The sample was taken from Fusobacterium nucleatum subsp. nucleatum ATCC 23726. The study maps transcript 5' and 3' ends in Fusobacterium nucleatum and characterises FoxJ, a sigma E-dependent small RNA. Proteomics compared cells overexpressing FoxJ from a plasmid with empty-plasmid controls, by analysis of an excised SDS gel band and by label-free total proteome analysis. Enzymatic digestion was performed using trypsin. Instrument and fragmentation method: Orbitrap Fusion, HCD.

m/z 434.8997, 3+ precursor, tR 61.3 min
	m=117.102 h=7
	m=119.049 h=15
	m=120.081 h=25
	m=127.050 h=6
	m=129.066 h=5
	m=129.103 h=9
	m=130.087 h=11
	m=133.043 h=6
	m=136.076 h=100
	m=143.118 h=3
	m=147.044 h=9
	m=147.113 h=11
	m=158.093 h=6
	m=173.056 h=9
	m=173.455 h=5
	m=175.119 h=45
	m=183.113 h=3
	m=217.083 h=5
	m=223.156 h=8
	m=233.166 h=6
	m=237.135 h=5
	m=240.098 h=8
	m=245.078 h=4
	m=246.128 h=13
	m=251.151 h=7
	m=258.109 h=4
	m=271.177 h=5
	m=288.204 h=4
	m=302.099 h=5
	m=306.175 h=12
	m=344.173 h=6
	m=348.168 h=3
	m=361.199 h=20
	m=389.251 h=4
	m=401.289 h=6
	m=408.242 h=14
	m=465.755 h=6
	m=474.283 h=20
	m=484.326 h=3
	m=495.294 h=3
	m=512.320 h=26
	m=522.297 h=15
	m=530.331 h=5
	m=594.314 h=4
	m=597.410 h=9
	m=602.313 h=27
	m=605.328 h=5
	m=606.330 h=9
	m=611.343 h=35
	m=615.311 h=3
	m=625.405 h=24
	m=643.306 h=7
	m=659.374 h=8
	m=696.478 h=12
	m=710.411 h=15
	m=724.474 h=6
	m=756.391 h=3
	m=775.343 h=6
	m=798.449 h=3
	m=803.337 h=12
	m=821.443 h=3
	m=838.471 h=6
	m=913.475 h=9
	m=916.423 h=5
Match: VC(+57.02)LDREEILR
P(correct): 99%
Mods: carbamidomethylation on C2
Formula: C54H95N17O18S
Calculated mass: 1301.6762 Da
Error: +0.8 ppm
Share of listed intensity explained: 26%
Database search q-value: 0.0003
Source protein: Phosphoenolpyruvate-protein phosphotransferase (ptsP, D5RFR8)
Protein positions: 365-374
Stretches of unproven order: none
Explained peaks: C(cam) immonium (133.043) | y_1-NH3+ (158.093) | y_1+ (175.119) | y_2-NH3+ (271.177) | y_2+ (288.204) | y_3+ (401.289) | y_6++ (408.242) | y_7++ (465.755) | y_4-H2O+ (512.320) | y_8++ (522.297) | y_4+ (530.331) | y_9++ (602.313) | y_5+ (659.374) | y_6-NH3+ (798.449) | y_7-NH3+ (913.475)
Looks chimeric with: YGDEQVHIWR, 3+, precursor 434.88. Ions: y_2+ (361.199) | y_3+ (474.283) | y_4+ (611.343) | y_5+ (710.411) | y_6+ (838.471)